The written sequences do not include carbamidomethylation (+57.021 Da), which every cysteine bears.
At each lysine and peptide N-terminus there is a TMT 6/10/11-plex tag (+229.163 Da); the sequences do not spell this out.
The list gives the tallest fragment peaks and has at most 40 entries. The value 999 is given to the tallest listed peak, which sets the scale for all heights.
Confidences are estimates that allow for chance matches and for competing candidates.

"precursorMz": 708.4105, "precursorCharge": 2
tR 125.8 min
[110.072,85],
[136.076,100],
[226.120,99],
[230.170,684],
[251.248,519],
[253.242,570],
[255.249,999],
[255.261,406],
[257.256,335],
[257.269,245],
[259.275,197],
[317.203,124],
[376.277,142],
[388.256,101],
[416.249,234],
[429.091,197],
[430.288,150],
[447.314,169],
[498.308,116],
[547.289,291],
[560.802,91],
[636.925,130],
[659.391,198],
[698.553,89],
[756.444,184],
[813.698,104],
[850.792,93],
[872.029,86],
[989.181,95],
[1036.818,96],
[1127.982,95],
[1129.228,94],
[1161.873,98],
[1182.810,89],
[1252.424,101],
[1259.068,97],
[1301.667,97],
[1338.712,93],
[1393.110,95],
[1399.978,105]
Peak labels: 376.28 y1 +K; 447.31 y2 +A; 659.39 y4 +PD; 756.44 y5 +P; 416.25 b1 +W; 547.29 b2 +M; 430.29 y2-NH3; 388.26 a1; 230.17 cleaved tag
Top candidate: WMIPPDAK, 0.99
Modifications: only the fixed ones
Elemental formula: C61[13C]8H108N12[15N]2O15S
Calculated monoisotopic mass: 1414.8048 Da
Precursor error: +1.1 ppm
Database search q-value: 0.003
Protein: Isocitrate dehydrogenase [NAD] subunit, mitochondrial (IDH3A, A0A3Q2C8Y4)
Residues: 78-85
Residues whose order the peaks leave open: P5-D6

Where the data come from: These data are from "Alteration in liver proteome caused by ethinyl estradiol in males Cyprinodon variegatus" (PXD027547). Species sampled: Cyprinodon variegatus. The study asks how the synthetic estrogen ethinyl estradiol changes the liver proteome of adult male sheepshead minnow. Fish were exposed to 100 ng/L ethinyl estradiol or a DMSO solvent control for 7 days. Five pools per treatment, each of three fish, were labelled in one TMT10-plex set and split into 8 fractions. Experimental condition: run type: fraction series; material: liver; sex: male; TMT mix: 5 ethinyl estradiol 100 ng/L pools and 5 solvent control (DMSO) pools; time: 7 days exposure. The digesting enzyme was trypsin. Spectra were acquired on LTQ Orbitrap Elite.